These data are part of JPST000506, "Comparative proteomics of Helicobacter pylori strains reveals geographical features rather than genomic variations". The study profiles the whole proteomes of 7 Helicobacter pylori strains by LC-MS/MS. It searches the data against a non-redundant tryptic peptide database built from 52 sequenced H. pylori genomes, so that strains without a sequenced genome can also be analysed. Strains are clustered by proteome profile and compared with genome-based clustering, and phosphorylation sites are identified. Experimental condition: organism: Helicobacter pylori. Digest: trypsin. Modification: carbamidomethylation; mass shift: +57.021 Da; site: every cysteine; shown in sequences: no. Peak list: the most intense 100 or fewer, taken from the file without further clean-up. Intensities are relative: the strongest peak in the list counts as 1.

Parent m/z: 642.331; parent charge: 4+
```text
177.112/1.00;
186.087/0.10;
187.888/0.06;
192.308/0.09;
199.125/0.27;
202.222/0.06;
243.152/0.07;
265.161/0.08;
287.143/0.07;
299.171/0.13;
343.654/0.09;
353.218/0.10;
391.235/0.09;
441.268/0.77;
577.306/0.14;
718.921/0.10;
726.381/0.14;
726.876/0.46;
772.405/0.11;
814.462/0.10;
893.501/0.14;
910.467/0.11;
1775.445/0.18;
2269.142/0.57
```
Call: NALSDGANMLKPGELEHLVADMLK - 0.60
Neutral mass: 2565.295 Da
Peak labels:
* 186.087 = b2
* 299.171 = b3
* 391.235 = y3
* 577.306 = y5
* 726.381 = y13^2+